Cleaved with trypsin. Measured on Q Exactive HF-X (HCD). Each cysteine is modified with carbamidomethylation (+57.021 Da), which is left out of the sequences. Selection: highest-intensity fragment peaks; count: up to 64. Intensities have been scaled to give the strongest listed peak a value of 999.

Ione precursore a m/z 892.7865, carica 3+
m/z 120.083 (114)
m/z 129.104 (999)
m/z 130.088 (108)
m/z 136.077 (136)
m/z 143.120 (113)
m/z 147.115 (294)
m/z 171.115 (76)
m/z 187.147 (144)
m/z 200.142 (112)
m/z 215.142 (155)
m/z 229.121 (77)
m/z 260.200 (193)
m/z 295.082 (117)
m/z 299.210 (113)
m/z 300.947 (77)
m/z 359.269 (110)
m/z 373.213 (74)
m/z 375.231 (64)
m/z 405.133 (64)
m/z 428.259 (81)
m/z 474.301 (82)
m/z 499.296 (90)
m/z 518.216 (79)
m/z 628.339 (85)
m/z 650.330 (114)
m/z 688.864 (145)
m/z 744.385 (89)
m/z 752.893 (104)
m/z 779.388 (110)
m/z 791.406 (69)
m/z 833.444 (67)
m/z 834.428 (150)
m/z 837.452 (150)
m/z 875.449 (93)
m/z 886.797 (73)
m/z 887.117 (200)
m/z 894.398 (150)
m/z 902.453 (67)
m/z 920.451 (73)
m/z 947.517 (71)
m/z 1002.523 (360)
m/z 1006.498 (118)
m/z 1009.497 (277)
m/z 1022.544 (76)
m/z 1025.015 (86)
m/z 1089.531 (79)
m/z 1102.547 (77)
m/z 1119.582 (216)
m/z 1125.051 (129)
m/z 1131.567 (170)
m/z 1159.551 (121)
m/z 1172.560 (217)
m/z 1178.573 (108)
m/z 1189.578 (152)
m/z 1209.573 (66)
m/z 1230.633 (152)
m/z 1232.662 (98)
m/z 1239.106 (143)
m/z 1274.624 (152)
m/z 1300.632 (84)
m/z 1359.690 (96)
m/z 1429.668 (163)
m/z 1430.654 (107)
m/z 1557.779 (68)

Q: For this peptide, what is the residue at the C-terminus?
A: Lysine [K].

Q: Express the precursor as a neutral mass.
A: (m/z − 1.00728) × 3 = 2675.338 Da.

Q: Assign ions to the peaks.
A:
m/z 120.083: imm. F
m/z 129.104: y1-H2O
m/z 130.088: y1-NH3
m/z 136.077: imm. Y
m/z 143.120: int AV-CO
m/z 147.115: y1
m/z 171.115: int AV
m/z 187.147: int TL-CO
m/z 200.142: b2
m/z 215.142: int TL
m/z 229.121: int VE
m/z 260.200: y2
m/z 299.210: b3
m/z 359.269: y3
m/z 428.259: b4
m/z 474.301: y4
m/z 499.296: b5
m/z 628.339: b6
m/z 688.864: b12++
m/z 744.385: b13-NH3++
m/z 752.893: b13++
m/z 779.388: y13++
m/z 791.406: b7
m/z 834.428: b14++
m/z 837.452: y7
m/z 887.117: precursor-NH3+++
m/z 920.451: b16++
m/z 1006.498: b9
m/z 1009.497: y9
m/z 1025.015: y17++
m/z 1089.531: y18++
m/z 1102.547: b10-NH3
m/z 1119.582: b10
m/z 1125.051: y19++
m/z 1159.551: b20++
m/z 1172.560: y10
m/z 1189.578: y20++
m/z 1239.106: y21++
m/z 1274.624: y22++
m/z 1300.632: y11
m/z 1359.690: b12-NH3
m/z 1429.668: y12

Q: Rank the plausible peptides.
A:
1) KAVEAEYNTLKEQYGDSFEDVLK: 99%

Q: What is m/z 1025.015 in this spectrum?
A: That peak, m/z 1025.015, is y17++: the last 17 residues (YNTLKEQYGDSFEDVLK), charge 2+.

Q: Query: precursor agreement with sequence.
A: Calculated m/z: 892.7728; error: +15.3 ppm.

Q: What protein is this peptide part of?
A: Foldase protein PrsA (prsA, A0AAW9K2S6, Carnobacterium maltaromaticum), residues 73 to 95.